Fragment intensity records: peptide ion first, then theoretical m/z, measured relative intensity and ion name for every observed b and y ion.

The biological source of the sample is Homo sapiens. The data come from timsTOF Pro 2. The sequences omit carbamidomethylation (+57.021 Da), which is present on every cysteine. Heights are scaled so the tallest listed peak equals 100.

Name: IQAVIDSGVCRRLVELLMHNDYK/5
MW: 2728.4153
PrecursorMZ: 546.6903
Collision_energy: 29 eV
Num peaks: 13
242.150 92 b2
310.176 88 y2
313.187 66 b3
425.203 59 y3
539.246 60 y4
631.316 48 y10(2+)
676.305 37 y5
678.364 100 b12(2+)
784.420 64 b8
784.440 90 b14(2+)
807.345 41 y6
843.959 48 y13(2+)
920.429 64 y7

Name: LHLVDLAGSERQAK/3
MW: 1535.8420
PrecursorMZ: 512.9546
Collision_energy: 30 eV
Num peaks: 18
251.150 71 b2
251.658 84 y4(2+)
364.234 58 b3
463.303 26 b4
480.267 86 y9(2+)
502.310 47 y4
537.781 87 y10(2+)
578.330 33 b5
587.315 68 y11(2+)
643.857 64 y12(2+)
691.414 42 b6
712.386 100 y13(2+)
718.384 46 y6
762.451 46 b7
775.406 68 y7
846.443 64 y8
1074.554 80 y10
1173.622 46 y11

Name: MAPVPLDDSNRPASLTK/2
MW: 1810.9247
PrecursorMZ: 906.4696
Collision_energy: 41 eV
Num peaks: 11
300.138 99 b3
399.206 98 b4
448.277 73 y4
616.366 100 y6
724.370 57 b7
839.397 61 b8
973.543 58 y9
1316.680 80 y12
1413.733 79 y13
1451.695 77 b14
1665.827 32 b16

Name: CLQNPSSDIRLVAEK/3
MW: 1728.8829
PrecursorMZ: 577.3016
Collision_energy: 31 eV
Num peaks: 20
276.155 51 y2
402.181 52 b3
414.769 83 y7(2+)
515.798 45 y9(2+)
516.224 37 b4
559.314 34 y10(2+)
559.345 57 y5
586.280 41 b10(2+)
607.841 100 y11(2+)
664.862 40 y12(2+)
692.356 52 b12(2+)
715.446 29 y6
727.875 31 b13(2+)
785.433 28 y14(2+)
787.340 66 b7
828.530 47 y7
943.557 53 y8
1030.589 24 y9
1117.621 37 y10
1214.674 35 y11

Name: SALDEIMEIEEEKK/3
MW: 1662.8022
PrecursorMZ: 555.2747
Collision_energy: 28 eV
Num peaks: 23
275.208 16 y2
387.187 26 b4
388.213 2 y6(2+)
404.250 12 y3
452.735 2 y7(2+)
516.230 20 b5
518.255 12 y8(2+)
533.293 21 y4
574.797 16 y9(2+)
629.314 15 b6
639.318 2 y10(2+)
662.336 26 y5
696.832 34 y11(2+)
753.374 100 y12(2+)
760.355 20 b7
775.420 30 y6
788.892 31 y13(2+)
889.397 14 b8
904.462 11 y7
1035.503 29 y8
1148.587 12 y9
1277.629 10 y10
1392.656 6 y11

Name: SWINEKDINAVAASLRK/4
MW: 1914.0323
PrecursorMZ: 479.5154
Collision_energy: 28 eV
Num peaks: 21
274.119 31 b2
303.214 25 y2
323.206 40 y6(2+)
416.298 35 y3
465.280 12 y9(2+)
503.330 22 y4
574.367 27 y5
579.336 24 y11(2+)
630.288 14 b5
645.404 100 y6
671.344 12 b12(2+)
707.904 33 y13(2+)
744.473 10 y7
758.383 11 b6
815.510 44 y8
873.410 22 b7
929.553 11 y9
986.494 24 b8
1042.637 14 y10
1100.537 19 b9
1157.664 15 y11

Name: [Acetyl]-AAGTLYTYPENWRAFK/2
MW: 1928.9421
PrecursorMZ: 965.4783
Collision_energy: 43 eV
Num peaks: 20
242.114 14 b3
294.181 11 y2
343.161 45 b4
365.218 16 y3
456.245 100 b5
521.319 14 y4
619.309 44 b6
707.399 11 y5
720.356 36 b7
821.442 20 y6
883.420 5 b8
950.484 15 y7
1047.537 74 y8
1210.600 28 y9
1311.648 35 y10
1474.711 12 y11
1565.738 5 b13
1587.795 8 y12
1636.775 5 b14
1688.843 1 y13